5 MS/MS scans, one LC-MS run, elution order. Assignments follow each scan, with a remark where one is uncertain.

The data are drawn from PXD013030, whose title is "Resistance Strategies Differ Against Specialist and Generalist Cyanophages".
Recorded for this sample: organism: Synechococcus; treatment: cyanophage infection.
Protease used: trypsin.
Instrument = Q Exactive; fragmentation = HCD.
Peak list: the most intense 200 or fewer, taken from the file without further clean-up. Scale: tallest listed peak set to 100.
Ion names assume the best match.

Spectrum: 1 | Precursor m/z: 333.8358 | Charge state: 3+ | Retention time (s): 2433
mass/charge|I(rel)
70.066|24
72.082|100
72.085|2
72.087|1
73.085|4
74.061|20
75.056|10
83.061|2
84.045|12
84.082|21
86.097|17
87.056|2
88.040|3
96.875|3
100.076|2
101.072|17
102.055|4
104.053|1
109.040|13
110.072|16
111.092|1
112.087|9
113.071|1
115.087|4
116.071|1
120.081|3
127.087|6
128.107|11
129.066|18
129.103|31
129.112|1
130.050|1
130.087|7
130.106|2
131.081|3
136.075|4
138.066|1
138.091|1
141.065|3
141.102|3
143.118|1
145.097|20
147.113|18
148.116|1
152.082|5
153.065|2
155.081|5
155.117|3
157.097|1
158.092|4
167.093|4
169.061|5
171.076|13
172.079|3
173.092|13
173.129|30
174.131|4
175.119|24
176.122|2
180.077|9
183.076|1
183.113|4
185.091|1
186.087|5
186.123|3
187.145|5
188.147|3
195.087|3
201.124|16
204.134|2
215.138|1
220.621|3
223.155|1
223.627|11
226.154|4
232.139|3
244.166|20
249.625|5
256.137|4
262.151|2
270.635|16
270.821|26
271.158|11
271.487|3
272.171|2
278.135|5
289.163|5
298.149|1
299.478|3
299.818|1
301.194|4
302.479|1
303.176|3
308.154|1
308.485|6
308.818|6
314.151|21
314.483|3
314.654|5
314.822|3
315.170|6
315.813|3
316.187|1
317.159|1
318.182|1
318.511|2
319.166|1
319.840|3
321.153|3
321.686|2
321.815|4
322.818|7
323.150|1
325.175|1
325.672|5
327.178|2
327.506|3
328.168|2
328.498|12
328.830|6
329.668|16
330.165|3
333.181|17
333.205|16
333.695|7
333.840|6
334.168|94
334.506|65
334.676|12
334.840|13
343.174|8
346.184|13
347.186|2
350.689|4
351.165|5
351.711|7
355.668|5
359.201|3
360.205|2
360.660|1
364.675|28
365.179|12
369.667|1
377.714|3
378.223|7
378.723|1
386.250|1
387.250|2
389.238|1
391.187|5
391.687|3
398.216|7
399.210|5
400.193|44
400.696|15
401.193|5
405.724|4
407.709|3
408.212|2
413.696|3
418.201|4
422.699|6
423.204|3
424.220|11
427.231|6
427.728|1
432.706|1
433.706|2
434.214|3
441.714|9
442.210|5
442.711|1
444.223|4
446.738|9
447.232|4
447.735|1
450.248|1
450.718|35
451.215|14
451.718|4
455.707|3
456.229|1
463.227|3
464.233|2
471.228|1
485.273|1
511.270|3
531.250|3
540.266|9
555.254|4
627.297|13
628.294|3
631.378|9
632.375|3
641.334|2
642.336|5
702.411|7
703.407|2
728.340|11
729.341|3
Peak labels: y1 175.119 | y2 289.163 | y3 346.184 | y4 540.266 | y4++ 270.635 | y5 627.297 | y5++ 314.151 | y6 728.340 | y6++ 364.675 | y7++ 400.193 | y8++ 450.718 | b2 201.124 | y1-NH3 158.092 | y6-H2O++ 355.668 | y7-H2O++ 391.187 | y8-H2O++ 441.714 | b2-H2O 183.113 | a2 173.129 | a3 244.166 | parent+++ 333.840 | int. TA-CO 145.097 | int. TA-H2O 155.081 | int. TA 173.092 | imm. V 72.082 | imm. T 74.061 | imm. N 87.056 | imm. H 110.072 | imm. R-NH3 112.087 | imm. V isotope 73.085 | a2 isotope 174.131 | y1 isotope 176.122 | y5++ isotope 314.654 | y3 isotope 347.186 | y6++ isotope 365.179 | y7-H2O++ isotope 391.687 | y7++ isotope 400.696 | y7++ 2nd isotope 401.193 | y5 isotope 628.294 | y6 isotope 729.341
Match: VTATSH(cam)GNR
Est. probability: 90%
Molecular formula: C39H66N16O15; Error: -3.8 ppm; Backbone bonds with an ion: 8 of 8

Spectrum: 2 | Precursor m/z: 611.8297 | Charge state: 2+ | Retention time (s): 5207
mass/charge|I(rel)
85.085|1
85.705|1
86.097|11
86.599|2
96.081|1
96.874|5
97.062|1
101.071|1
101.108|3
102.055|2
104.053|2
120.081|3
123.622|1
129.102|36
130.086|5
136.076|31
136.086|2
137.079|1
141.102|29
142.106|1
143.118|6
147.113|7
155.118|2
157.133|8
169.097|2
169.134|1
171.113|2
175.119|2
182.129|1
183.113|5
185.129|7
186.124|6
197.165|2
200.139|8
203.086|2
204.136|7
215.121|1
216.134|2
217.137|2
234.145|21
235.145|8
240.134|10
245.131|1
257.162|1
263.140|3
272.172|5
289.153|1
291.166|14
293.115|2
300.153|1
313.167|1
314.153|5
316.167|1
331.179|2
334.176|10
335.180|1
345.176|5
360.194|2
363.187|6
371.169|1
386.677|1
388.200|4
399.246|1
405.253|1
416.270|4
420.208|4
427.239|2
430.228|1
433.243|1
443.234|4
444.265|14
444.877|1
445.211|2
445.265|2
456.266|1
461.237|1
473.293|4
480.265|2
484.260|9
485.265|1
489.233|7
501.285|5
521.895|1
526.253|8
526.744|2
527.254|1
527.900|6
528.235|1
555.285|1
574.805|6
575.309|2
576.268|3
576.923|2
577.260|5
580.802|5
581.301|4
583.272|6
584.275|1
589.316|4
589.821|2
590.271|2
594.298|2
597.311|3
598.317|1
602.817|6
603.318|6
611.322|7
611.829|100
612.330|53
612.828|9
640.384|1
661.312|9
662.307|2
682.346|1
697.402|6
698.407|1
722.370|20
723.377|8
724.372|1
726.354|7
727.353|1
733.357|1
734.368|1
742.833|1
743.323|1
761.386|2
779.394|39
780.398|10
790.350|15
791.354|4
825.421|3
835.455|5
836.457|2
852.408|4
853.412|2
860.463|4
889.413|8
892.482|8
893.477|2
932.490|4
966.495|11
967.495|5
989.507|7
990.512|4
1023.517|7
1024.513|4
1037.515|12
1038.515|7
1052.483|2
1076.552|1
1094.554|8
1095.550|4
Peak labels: no assignments
Match: none found

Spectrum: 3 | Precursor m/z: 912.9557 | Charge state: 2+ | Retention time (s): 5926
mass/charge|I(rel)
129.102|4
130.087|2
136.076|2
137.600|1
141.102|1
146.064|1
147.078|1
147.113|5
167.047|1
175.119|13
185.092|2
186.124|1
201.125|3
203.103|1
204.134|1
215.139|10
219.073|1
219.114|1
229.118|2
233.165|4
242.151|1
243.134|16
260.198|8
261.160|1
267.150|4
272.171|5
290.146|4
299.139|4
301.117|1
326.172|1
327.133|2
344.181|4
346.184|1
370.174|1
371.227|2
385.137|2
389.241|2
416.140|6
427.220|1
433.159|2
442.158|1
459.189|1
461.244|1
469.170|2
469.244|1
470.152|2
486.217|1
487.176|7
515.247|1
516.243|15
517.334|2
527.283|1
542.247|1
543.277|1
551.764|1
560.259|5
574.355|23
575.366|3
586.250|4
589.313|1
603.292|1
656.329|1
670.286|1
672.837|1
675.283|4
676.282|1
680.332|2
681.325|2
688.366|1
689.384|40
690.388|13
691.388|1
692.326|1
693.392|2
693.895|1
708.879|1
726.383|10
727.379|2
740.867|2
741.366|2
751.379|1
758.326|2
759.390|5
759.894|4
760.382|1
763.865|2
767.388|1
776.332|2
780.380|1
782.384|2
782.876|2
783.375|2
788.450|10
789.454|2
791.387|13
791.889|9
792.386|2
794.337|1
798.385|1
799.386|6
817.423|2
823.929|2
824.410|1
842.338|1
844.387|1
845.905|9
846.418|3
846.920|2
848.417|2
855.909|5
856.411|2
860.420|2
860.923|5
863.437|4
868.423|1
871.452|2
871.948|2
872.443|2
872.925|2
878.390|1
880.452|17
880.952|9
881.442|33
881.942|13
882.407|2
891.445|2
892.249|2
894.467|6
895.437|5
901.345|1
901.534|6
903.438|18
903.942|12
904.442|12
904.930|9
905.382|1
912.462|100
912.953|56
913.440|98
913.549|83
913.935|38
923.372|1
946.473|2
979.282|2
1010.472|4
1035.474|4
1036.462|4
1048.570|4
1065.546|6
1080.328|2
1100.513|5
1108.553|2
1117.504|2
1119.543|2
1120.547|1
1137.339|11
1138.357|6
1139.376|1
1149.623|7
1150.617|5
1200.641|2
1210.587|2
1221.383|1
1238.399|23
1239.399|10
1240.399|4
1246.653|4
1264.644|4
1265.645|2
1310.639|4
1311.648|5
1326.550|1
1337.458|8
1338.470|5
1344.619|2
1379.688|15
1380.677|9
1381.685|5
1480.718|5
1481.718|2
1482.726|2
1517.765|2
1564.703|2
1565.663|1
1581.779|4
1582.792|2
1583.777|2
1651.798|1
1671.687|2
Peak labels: y1 147.113 | y2 260.198 | y3 389.241 | y4 517.334 | y5 574.355 | y6 689.384 | y7 788.450 | y8 901.534 | y9 1048.570 | y10 1149.623 | y11 1264.644 | y13 1480.718 | y13++ 740.867 | y14 1581.779 | y14++ 791.387 | y15++ 855.909 | b2 243.134 | b3 344.181 | b5 560.259 | b6 675.283 | b7 776.332 | b8 923.372 | b14 1564.703 | y1-H2O 129.102 | y1-NH3 130.087 | y3-H2O 371.227 | y11-CH4SO 1200.641 | y14-CH4SO 1517.765 | y14-CH4SO++ 759.390 | y14-H2O++ 782.384 | b3-H2O 326.172 | b4-H2O 427.220 | b5-H2O 542.247 | b7-H2O 758.326 | b10-H2O 1117.504 | a2 215.139 | parent-CH4SO++ 880.452 | parent-H2O++ 903.438 | int. TT-H2O 185.092 | int. GK 186.124 | int. TT 203.103 | int. TTDD 433.159 | int. TM(ox)LV 461.244 | b6 isotope 676.282 | y6 isotope 690.388 | y6 2nd isotope 691.388 | y13++ isotope 741.366 | y14-CH4SO++ isotope 759.894 | y7 isotope 789.454 | y14++ isotope 791.889 | y14++ 2nd isotope 792.386 | y15++ isotope 856.411 | parent-CH4SO++ isotope 880.952 | parent-H2O++ isotope 903.942 | parent-H2O++ 2nd isotope 904.442 | y10 isotope 1150.617 | y11 isotope 1265.645 | y13 isotope 1481.718 | y13 2nd isotope 1482.726 | y14 isotope 1582.792
Match: IETTDDTM(ox)LVN(deam)GKEIK as its M+1 isotope
Est. probability: 90%
Molecular formula: C76H130N18O31S; Backbone bonds with an ion: 14 of 15

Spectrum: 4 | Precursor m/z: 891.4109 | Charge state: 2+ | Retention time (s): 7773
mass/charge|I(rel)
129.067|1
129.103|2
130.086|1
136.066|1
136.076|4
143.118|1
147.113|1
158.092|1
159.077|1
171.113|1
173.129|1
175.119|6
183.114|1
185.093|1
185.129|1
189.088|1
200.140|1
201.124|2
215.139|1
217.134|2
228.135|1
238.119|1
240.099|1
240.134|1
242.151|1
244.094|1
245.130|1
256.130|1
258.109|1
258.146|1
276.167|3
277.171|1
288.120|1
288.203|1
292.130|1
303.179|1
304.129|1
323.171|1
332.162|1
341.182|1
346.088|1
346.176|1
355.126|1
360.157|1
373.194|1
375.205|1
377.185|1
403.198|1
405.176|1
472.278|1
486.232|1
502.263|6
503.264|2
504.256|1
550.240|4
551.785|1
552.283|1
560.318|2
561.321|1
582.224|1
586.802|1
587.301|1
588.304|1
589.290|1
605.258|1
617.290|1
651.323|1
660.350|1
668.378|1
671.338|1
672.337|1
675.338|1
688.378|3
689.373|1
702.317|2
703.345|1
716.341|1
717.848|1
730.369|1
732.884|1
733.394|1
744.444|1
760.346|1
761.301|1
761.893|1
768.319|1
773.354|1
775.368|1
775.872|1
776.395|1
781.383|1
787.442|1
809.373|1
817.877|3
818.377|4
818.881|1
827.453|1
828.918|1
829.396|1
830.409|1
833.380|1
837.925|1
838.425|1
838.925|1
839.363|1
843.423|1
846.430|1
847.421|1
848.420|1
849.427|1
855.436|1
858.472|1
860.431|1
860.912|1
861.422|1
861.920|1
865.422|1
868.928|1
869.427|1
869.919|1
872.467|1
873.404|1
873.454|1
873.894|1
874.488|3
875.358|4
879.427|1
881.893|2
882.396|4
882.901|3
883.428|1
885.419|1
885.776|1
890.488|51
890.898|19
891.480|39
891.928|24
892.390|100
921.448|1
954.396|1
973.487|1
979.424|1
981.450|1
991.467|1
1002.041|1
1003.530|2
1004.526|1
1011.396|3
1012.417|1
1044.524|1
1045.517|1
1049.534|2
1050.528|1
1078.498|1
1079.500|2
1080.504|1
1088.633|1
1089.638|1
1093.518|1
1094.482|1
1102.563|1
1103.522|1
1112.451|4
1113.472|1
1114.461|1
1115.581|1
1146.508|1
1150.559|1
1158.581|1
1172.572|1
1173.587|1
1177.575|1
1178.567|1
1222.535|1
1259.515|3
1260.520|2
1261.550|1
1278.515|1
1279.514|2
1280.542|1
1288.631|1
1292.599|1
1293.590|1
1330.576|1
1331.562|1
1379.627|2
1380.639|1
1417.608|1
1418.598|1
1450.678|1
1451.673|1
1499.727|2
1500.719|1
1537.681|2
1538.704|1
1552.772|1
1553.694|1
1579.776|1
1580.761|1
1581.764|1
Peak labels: y1 175.119 | y2 276.167 | y4 502.263 | y5 617.290 | y6 730.369 | y7 858.472 | y8 973.487 | y9 1044.524 | y10 1115.581 | y11++ 586.802 | y13++ 717.848 | y14++ 775.368 | y1-NH3 158.092 | b12-H2O 1259.515 | y2 isotope 277.171 | y4 isotope 503.264 | y11++ isotope 587.301 | y14++ isotope 775.872 | b12-H2O isotope 1260.520
Match: NDDFDGAADKLDPETR as its M+3 isotope
Est. probability: 55%
Other possibilities: N(deam)DDFDGAADKLDPETR as its M+2 isotope (confidence 35%)
The extra dalton could be deamidation or an isotope peak.

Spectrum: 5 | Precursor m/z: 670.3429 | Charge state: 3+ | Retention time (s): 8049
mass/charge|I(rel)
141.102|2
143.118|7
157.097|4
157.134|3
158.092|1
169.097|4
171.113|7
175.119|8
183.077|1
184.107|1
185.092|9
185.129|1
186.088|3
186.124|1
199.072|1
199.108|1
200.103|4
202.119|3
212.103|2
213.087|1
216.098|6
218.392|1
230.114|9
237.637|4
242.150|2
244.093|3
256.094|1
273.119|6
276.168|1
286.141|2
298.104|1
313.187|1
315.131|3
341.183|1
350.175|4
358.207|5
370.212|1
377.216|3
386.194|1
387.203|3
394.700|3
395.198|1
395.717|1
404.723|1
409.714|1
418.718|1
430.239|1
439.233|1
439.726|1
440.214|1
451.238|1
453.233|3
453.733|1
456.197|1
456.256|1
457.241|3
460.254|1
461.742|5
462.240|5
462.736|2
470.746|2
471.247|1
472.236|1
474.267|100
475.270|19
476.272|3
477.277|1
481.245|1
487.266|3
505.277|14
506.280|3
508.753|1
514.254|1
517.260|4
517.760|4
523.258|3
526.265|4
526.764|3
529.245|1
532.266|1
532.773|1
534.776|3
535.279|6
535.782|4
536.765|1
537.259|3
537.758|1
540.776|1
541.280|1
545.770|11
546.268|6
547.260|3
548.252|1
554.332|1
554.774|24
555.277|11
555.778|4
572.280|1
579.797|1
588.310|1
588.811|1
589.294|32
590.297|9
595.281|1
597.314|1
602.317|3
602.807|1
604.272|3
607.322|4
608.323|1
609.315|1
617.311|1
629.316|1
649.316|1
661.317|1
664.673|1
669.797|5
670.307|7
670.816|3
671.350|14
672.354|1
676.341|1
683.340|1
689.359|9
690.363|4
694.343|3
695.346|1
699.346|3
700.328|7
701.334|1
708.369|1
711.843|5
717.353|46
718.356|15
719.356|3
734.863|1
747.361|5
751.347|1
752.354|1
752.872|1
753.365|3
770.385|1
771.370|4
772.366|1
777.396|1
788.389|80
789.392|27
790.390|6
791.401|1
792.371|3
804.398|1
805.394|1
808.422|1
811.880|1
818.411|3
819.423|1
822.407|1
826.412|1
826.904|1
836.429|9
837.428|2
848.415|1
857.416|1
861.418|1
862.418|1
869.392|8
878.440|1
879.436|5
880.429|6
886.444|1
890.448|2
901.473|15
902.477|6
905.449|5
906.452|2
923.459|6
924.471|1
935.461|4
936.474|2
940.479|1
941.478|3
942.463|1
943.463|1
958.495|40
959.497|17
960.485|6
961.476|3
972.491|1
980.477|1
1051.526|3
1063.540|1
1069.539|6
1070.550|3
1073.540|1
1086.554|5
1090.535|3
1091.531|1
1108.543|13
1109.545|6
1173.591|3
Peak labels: y1 175.119 | y2 276.168 | y3 377.216 | y4 474.267 | y4++ 237.637 | y5 589.294 | y6 717.353 | y7 788.389 | y7++ 394.700 | y8 901.473 | y8++ 451.238 | y9 958.495 | y10 1086.554 | y11 1173.591 | y14++ 752.872 | y15++ 826.412 | y16++ 890.448 | b2 230.114 | b3 358.207 | b4 505.277 | b6 689.359 | b7 836.429 | b7++ 418.718 | b8 923.459 | b9 1051.526 | b9++ 526.265 | b10 1108.543 | b10++ 554.774 | y1-NH3 158.092 | y4-H2O 456.256 | y4-NH3 457.241 | y6-H2O 699.346 | y6-NH3 700.328 | y6-H2O++ 350.175 | y7-H2O 770.385 | y7-NH3 771.370 | y9-H2O 940.479 | y9-NH3 941.478 | y9-H2O++ 470.746 | y10-H2O++ 534.776 | b2-H2O 212.103 | b3-NH3 341.183 | b4-H2O 487.266 | b7-H2O++ 409.714 | b8-H2O 905.449 | b8-H2O++ 453.233 | b9-H2O++ 517.260 | b10-H2O 1090.535 | b10-H2O++ 545.770 | b11-H2O++ 602.317 | b11-NH3++ 602.807 | a2 202.119 | parent-NH3+++ 664.673 | int. GL-CO 143.118 | int. PS-CO 157.097 | int. LA-CO 157.134 | int. GL 171.113 | int. PS 185.092 | int. LA 185.129 | int. QG 186.088 | int. PT 199.108 | int. AQ 200.103 | int. DP 213.087 | int. SQ 216.098 | int. GLA 242.150 | int. QD 244.093 | int. SQG 273.119 | int. LAQ 313.187 | int. AQD 315.131 | int. KFPS 460.254 | int. PSFSQG 604.272 | y7++ isotope 395.198 | b8-H2O++ isotope 453.733 | y9-H2O++ isotope 471.247 | y4 isotope 475.270 | y4 2nd isotope 476.272 | y4 3rd isotope 477.277 | b4 isotope 506.280 | b9-H2O++ isotope 517.760 | b9++ isotope 526.764 | b10-H2O++ isotope 546.268 | b10++ isotope 555.277 | b10++ 2nd isotope 555.778 | y5 isotope 590.297 | b6 isotope 690.363 | y6-NH3 isotope 701.334 | y6 isotope 718.356 | y6 2nd isotope 719.356 | y7 isotope 789.392 | y7 2nd isotope 790.390 | b7 isotope 837.428 | y8 isotope 902.477 | b8-H2O isotope 906.452 | y9 isotope 959.497 | b10-H2O isotope 1091.531 | b10 isotope 1109.545
Match: (cam)-ATKFPSFSQGLAQDPTTR
Est. probability: 70%